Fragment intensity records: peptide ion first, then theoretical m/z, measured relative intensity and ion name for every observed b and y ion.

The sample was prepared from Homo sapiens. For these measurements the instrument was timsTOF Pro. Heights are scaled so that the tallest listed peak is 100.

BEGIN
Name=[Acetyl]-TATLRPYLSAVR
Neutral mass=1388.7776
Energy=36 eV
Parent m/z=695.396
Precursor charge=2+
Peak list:
215.103;10% [b2]
274.187;7% [y2]
316.150;38% [b3]
345.224;3% [y3]
429.234;14% [b4]
432.257;17% [y4]
545.341;11% [y5]
585.336;34% [b5]
682.388;15% [b6]
708.404;15% [y6]
805.457;100% [y7]
845.452;12% [b7]
958.536;15% [b8]
1045.568;21% [b9]
1074.642;4% [y9]
1116.605;18% [b10]
1215.673;17% [b11]
END

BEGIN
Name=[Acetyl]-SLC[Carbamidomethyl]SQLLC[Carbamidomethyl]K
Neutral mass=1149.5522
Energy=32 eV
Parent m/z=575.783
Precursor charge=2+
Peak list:
307.143;95% [y2]
420.228;81% [y3]
490.197;17% [b4]
533.312;63% [y4]
618.255;31% [b5]
731.339;93% [b6]
748.402;47% [y6]
844.423;100% [b7]
1004.454;29% [b8]
1021.517;37% [y8]
END

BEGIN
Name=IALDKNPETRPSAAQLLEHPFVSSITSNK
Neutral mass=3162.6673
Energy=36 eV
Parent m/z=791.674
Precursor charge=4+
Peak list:
261.156;54% [y2]
298.213;36% [b3]
348.188;23% [y3]
449.235;20% [y4]
540.290;20% [y10++]
541.334;42% [b5]
562.320;49% [y5]
569.814;22% [b10++]
608.820;30% [y11++]
649.352;46% [y6]
655.377;100% [b6]
729.883;24% [y13++]
732.894;35% [b14++]
736.384;64% [y7]
752.430;22% [b7]
796.923;10% [b15++]
835.452;40% [y8]
853.465;11% [b16++]
974.529;59% [b18++]
1013.534;23% [y19++]
1043.058;20% [b19++]
1079.573;23% [y10]
1458.759;10% [y13]
END

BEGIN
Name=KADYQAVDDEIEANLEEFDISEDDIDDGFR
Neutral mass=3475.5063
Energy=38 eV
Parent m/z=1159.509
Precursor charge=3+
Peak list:
322.187;61% [y2]
379.209;20% [y3]
478.230;18% [b4]
494.236;12% [y4]
568.249;53% [b10++]
606.288;30% [b5]
609.263;55% [y5]
624.791;8% [b11++]
641.283;45% [y11++]
677.325;18% [b6]
689.312;32% [b12++]
698.797;9% [y12++]
722.347;46% [y6]
724.831;9% [b13++]
776.394;22% [b7]
781.852;9% [b14++]
837.374;29% [y7]
838.394;34% [b15++]
891.421;37% [b8]
901.374;8% [y15++]
902.915;52% [b16++]
952.401;8% [y8]
957.916;20% [y16++]
967.437;47% [b17++]
1006.448;11% [b9]
1014.937;51% [y17++]
1040.971;30% [b18++]
1081.443;47% [y9]
1098.484;45% [b19++]
1114.977;19% [y19++]
1135.490;18% [b10]
1155.026;100% [b20++]
1168.475;55% [y10]
1198.542;8% [b21++]
1248.574;40% [b11]
1263.064;20% [b22++]
1281.559;31% [y11]
1293.554;20% [y22++]
1320.577;38% [b23++]
1351.067;43% [y23++]
1377.617;23% [b12]
1378.091;19% [b24++]
1396.586;11% [y12]
1400.601;23% [y24++]
1434.633;18% [b25++]
1436.120;35% [y25++]
1543.655;8% [y13]
1549.660;46% [b27++]
1562.697;41% [b14]
1651.705;64% [b29++]
END

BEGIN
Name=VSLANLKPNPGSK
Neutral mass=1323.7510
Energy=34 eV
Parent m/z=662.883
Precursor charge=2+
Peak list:
291.166;23% [y3]
300.192;47% [b3]
371.229;15% [b4]
388.219;47% [y4]
485.272;35% [b5]
502.262;10% [y5]
598.356;56% [b6]
599.315;100% [y6]
726.451;22% [b7]
727.410;49% [y7]
823.504;19% [b8]
840.494;31% [y8]
937.547;25% [b9]
954.537;28% [y9]
1025.574;30% [y10]
1138.658;25% [y11]
END

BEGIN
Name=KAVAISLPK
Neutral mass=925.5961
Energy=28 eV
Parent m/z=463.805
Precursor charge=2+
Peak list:
244.166;100% [y2]
299.208;9% [b3]
357.250;55% [y3]
444.282;42% [y4]
483.329;8% [b5]
557.366;36% [y5]
570.361;58% [b6]
628.403;54% [y6]
683.445;48% [b7]
727.471;35% [y7]
780.498;67% [b8]
798.508;69% [y8]
END

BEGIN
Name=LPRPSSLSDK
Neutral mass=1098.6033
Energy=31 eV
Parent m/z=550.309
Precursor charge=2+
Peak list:
262.140;99% [y2]
349.172;34% [y3]
367.245;100% [b3]
462.256;77% [y4]
549.288;31% [y5]
551.330;27% [b5]
636.320;28% [y6]
638.362;72% [b6]
733.373;62% [y7]
751.446;78% [b7]
838.478;41% [b8]
953.505;92% [b9]
986.527;63% [y9]
END

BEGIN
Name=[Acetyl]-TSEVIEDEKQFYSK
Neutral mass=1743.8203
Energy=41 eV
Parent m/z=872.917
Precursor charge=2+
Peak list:
231.098;38% [b2]
234.145;31% [y2]
360.140;100% [b3]
397.208;53% [y3]
459.209;72% [b4]
544.277;44% [y4]
572.293;65% [b5]
672.335;93% [y5]
701.335;31% [b6]
800.430;71% [y6]
816.362;35% [b7]
929.473;30% [y7]
945.405;6% [b8]
1044.500;40% [y8]
1073.500;42% [b9]
1173.542;36% [y9]
1201.558;13% [b10]
1286.626;13% [y10]
1348.627;53% [b11]
1385.695;13% [y11]
END

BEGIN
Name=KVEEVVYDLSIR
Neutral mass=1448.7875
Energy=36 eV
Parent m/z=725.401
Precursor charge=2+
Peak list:
228.171;36% [b2]
288.203;61% [y2]
357.213;62% [b3]
375.235;38% [y3]
486.256;100% [b4]
488.319;95% [y4]
585.324;75% [b5]
603.346;52% [y5]
684.393;66% [b6]
766.409;31% [y6]
847.456;18% [b7]
865.478;40% [y7]
962.483;24% [b8]
964.546;62% [y8]
1093.589;94% [y9]
1162.599;33% [b10]
1222.631;50% [y10]
END

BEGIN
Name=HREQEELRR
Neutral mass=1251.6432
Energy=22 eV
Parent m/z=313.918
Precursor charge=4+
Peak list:
212.109;100% [b3++]
276.138;65% [b4++]
287.177;85% [y4++]
294.167;67% [b2]
331.220;53% [y2]
351.698;42% [y5++]
405.180;62% [b6++]
423.210;11% [b3]
680.311;42% [b5]
809.354;19% [b6]
END

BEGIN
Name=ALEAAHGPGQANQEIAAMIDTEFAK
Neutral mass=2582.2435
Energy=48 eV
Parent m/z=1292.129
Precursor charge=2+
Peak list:
494.261;71% [y4]
593.304;27% [b6]
595.309;44% [y5]
650.326;53% [b7]
710.336;58% [y6]
804.400;100% [b9]
954.460;47% [y8]
1003.496;24% [b11]
1096.534;84% [y10]
1629.798;62% [b17]
END

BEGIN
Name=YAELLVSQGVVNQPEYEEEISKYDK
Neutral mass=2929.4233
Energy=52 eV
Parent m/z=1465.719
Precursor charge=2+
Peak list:
364.150;14% [b3]
425.203;15% [y3]
553.298;66% [y4]
590.318;14% [b5]
640.330;19% [y5]
689.387;100% [b6]
776.419;15% [b7]
904.477;51% [b8]
1011.499;31% [y8]
1060.567;66% [b10]
1159.636;49% [b11]
1529.701;38% [y12]
END

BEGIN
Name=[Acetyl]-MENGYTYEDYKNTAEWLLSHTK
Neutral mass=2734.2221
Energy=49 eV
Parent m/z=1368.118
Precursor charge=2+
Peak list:
303.101;100% [b2]
472.251;37% [y4]
585.336;89% [y5]
698.420;41% [y6]
738.276;96% [b6]
END